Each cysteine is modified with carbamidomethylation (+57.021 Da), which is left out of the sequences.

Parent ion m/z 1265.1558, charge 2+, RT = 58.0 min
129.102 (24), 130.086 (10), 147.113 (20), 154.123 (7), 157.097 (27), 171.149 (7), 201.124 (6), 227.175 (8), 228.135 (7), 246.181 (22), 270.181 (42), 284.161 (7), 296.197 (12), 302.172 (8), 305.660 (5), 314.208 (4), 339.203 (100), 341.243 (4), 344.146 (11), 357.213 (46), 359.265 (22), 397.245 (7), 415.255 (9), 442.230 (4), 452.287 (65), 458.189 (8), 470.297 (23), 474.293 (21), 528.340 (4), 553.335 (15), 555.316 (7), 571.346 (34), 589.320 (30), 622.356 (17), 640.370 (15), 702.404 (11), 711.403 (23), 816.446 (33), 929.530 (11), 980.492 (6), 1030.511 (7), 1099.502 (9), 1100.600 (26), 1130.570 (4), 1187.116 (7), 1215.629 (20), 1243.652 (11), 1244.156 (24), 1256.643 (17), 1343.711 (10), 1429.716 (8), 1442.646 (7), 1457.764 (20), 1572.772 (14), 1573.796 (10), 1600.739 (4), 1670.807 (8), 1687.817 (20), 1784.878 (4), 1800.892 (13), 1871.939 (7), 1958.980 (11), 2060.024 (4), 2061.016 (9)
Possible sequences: {"(carb)-LISLTSALDDNKDGNINIDDLVK": "fairly high"}
Precursor error: +0.0 ppm
Intensity explained: 84%
Bond coverage: 20 of 22
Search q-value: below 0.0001
Species: Mus musculus
Measured neutral mass: 2528.297 Da
Identified fragments: 147.11 -> y1 +K | 246.18 -> y2 +V | 359.27 -> y3 +L | 474.29 -> y4 +D | 589.32 -> y5 +D | 702.40 -> y6 +I | 816.45 -> y7 +N | 929.53 -> y8 +I | 1100.60 -> y10 +GN | 1215.63 -> y11 +D | 1343.71 -> y12 +K | 1457.76 -> y13 +N | 1687.82 -> y15 +DD | 1800.89 -> y16 +L | 1871.94 -> y17 +A | 1958.98 -> y18 +S | 2060.02 -> y19 +T | 1030.51 -> y19^2 | 1130.57 -> y21^2 +SL | 1187.12 -> y22^2 +I | 157.10 -> b1 +(carb)-L | 270.18 -> b2 +I | 357.21 -> b3 +S | 470.30 -> b4 +L | 571.35 -> b5 +T | 1429.72 -> b13 | 130.09 -> y1-17 | 339.20 -> b3-18 | 452.29 -> b4-18 | 553.34 -> b5-18 | 640.37 -> b6-18 | 711.40 -> b7-18 | 129.10 -> a1 | 1256.64 -> precursor-17^2 | 201.12 -> internal IS | 228.14 -> internal NI | 284.16 -> internal SLT-18 | 296.20 -> internal ISL-18 | 302.17 -> internal SLT | 314.21 -> internal ISL | 344.15 -> internal LDD | 415.26 -> internal ISLT | 458.19 -> internal LDDN | 2061.02 -> y19+i

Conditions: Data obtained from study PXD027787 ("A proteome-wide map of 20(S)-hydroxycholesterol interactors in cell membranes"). The biological material was derived from Mus musculus. Recorded for this sample: strain: NIH3T3; material: cell lysate; extract: biotinylated 20(S)-hydroxycholesterol probe pulldown. Enzyme: trypsin. Fragmentation: HCD.